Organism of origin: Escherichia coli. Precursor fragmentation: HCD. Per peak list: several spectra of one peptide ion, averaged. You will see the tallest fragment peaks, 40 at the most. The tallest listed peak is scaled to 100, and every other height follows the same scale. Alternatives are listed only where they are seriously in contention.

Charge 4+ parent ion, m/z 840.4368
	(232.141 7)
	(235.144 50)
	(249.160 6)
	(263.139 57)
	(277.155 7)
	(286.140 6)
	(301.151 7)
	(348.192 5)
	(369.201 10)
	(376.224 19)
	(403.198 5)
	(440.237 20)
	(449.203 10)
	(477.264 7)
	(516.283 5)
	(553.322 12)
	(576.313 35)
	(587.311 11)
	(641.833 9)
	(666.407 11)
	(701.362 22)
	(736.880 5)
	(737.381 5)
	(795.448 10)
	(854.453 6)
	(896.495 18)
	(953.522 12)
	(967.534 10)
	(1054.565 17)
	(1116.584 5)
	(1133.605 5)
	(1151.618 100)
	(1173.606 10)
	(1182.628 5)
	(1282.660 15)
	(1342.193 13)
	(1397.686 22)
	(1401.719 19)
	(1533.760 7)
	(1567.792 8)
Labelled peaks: 232.14 y2; 235.14 a2; 249.16 int YL-28; 263.14 b2; 277.16 int YL; 286.14 int GID; 301.15 int ASAA; 348.19 int YLA; 369.20 y3; 376.22 b3; 440.24 y4; 449.20 int YGID; 516.28 b5-18; 553.32 y5; 576.31 y11^2; 641.83 y12^2; 666.41 y6; 795.45 y7; 896.50 y8; 967.53 y9; 1054.57 y10; 1133.61 y11-18; 1151.62 y11; 1282.66 y12; 1342.19 y24^2; 1397.69 y13; 1567.79 y15
Suggested sequence: VYLASAAPEIRFPNVYGIDMPSATELIAHGR [0.99]
Mods: none; Molecular formula: C152H236N40O44S; Theoretical neutral mass: 3357.7180 Da; Matched intensity: 81%; Cleavages seen: 16 of 30; Source protein: Amidophosphoribosyltransferase (purF, P0AG16); Position in protein: 391-421; Taxon: Escherichia coli